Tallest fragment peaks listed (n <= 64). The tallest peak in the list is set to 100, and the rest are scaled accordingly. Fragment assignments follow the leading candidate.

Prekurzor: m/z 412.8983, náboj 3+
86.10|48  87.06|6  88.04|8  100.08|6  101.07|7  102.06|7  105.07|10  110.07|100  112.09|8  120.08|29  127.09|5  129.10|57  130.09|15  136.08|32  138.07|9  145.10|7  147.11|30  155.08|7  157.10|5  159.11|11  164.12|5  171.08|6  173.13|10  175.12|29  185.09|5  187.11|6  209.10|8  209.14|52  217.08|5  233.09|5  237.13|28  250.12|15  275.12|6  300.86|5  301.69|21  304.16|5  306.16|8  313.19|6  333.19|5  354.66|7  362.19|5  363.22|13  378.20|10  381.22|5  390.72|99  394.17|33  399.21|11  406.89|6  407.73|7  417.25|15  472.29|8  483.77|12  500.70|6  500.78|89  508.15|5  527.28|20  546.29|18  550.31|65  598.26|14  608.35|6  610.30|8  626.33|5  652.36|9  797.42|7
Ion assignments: 175.12 = y1; 333.19 = y3; 301.69 = y5(2+); 407.73 = y7(2+); 500.78 = y9(2+); 550.31 = y10(2+); 237.13 = b2; 797.42 = y7-17; 399.21 = y7-17(2+); 306.16 = b3-18; 209.14 = a2; 406.89 = precursor-18(3+); 159.11 = int. VS-28; 187.11 = int. VS; 86.10 = L/I immonium; 88.04 = D immonium; 110.07 = H immonium; 112.09 = R-17 immonium
Call: HVSVPDRITGR [near certain]
Modifications: none
Molecular formula: C52H89N19O16
Calculated monoisotopic mass: 1235.6735 Da
Explained intensity: 46%
Backbone bonds with an ion: 6 of 10
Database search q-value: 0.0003
Source protein: Asparagine synthetase domain-containing protein 1 (ASNSD1, Q9NWL6)
Position in protein: 400-410
Protein's organism: Homo sapiens
Precursor neutral mass: 1235.673 Da
Residues the ladder does not order: S3-V4, P5-D6, R7-I8, T9-G10

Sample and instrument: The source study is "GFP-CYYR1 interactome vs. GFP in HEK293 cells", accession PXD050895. The biological source of the sample is Homo sapiens. Recorded for this sample: strain: HEK293; material: cell lysate; extract: GFP-Trap affinity pull-down. The proteins underwent trypsin digestion. Fragment spectra were generated by HCD and measured on Q Exactive HF-X.